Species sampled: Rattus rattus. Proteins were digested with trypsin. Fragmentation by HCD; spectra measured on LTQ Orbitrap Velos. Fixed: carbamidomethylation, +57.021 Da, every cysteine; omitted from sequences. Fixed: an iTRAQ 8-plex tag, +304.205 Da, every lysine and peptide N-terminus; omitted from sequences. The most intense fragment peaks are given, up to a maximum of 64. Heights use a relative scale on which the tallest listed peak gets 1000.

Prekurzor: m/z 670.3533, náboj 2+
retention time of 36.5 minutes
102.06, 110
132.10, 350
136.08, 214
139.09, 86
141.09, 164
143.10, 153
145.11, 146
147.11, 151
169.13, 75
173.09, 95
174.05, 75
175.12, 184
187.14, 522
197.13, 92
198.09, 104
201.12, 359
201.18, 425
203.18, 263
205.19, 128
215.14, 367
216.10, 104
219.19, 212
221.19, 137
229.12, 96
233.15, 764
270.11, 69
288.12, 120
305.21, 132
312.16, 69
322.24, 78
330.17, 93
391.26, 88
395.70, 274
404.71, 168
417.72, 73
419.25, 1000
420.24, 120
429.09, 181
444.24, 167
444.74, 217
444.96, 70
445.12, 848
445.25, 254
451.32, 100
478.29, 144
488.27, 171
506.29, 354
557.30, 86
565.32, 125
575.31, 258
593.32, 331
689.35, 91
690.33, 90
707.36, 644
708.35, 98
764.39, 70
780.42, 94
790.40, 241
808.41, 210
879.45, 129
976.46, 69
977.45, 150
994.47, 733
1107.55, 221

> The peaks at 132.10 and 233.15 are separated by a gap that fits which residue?
The gap equals 101.05 and corresponds to threonine (T), which has a residue mass of 101.05.

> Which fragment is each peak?
y1 (132.10) | y2 (233.15) | b1 (419.25) | b2 (506.29) | b3 (593.32) | b4 (707.36) | b5 (808.41) | b6 (879.45) | b7 (994.47) | b8 (1107.55) | y2-18 (215.14) | b2-18 (488.27) | b3-18 (575.31) | b4-18 (689.35) | b4-17 (690.33) | b5-18 (790.40) | b7-18 (976.46) | b7-17 (977.45) | a1 (391.26) | a2 (478.29) | a3 (565.32) | a5 (780.42) | internal TA (173.09) | internal NT-18 (198.09) | internal DI-28 (201.12) | internal NT (216.10) | internal DI (229.12) | internal TAD-18 (270.11) | internal TAD (288.12) | internal DIT-18 (312.16) | internal DIT (330.17) | intact tag (305.21) | b4 13C (708.35)

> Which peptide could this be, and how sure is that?
NSSNTADITI
Conf.: confident